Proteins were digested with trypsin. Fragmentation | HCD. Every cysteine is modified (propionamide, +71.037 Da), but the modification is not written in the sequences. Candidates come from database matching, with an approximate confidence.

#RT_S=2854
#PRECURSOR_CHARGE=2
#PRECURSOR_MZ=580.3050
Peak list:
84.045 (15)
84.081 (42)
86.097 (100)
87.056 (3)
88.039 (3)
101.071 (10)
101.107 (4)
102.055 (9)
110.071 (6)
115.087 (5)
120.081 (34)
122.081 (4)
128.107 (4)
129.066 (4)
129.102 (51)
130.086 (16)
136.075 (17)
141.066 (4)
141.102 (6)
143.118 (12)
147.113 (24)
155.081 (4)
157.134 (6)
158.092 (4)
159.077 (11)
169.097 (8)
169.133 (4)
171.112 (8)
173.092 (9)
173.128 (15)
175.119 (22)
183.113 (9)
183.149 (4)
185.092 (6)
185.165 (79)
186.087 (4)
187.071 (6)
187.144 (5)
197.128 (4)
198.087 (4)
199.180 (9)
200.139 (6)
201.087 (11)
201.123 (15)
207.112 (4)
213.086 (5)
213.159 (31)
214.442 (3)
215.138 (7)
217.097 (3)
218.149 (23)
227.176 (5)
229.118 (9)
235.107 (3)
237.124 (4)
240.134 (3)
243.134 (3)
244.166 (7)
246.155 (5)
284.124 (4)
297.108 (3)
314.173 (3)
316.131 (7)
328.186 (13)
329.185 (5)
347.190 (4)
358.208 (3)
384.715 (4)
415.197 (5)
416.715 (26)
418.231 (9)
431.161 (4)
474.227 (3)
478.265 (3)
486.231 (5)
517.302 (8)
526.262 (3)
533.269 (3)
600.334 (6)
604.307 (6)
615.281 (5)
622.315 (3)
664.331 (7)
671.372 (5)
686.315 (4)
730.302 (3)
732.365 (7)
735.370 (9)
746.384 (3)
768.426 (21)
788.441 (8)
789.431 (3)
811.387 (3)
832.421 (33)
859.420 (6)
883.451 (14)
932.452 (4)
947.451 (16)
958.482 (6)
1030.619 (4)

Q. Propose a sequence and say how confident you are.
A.
  VLDPAM[+15.9949]VAEAK: 99%

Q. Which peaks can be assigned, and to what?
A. 147.113: y1+ | 218.149: y2+ | 347.190: y3+ | 418.231: y4+ | 517.302: y5+ | 664.331: y6+ | 735.370: y7+ | 832.421: y8+ | 416.715: y8++ | 947.451: y9+ | 474.227: y9++ | 213.159: b2+ | 328.186: b3+ | 129.102: y1-H2O+ | 130.086: y1-NH3+ | 200.139: y2-H2O+ | 201.123: y2-NH3+ | 329.185: y3-H2O+ | 600.334: y6-CH4SO+ | 671.372: y7-CH4SO+ | 768.426: y8-CH4SO+ | 384.715: y8-CH4SO++ | 883.451: y9-CH4SO+ | 478.265: b5-H2O+ | 185.165: a2+ | 141.102: internal PA-CO | 143.118: internal VA-CO | 169.097: internal PA | 171.112: internal VA | 173.092: internal AE-CO | 185.092: internal DP-CO | 201.087: internal AE | 213.086: internal DP | 229.118: internal LD | 284.124: internal DPA | 316.131: internal PAM[+15.9949] | 415.197: internal PAM[+15.9949]V | 431.161: internal DPAM[+15.9949] | 615.281: internal PAM[+15.9949]VAE | 84.045: imm(E-H2O) | 84.081: imm(K-NH3) | 86.097: imm(L/I) | 88.039: imm(D) | 101.107: imm(K) | 102.055: imm(E)

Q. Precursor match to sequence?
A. Taking 580.3050 as the calculated m/z, the error equals 0.0 ppm.

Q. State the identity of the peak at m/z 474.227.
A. m/z 474.227 is labelled y9++, which refers to the last 9 residues (DPAMVAEAK), charge 2+.

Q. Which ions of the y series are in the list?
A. y1, y2, y3, y4, y5, y6, y7, y8 and y9.

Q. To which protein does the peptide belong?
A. MIF4G domain-containing protein (PANT1444_LOCUS5558, A0A7S0HFH4, Phaeocystis antarctica), residues 319 to 329.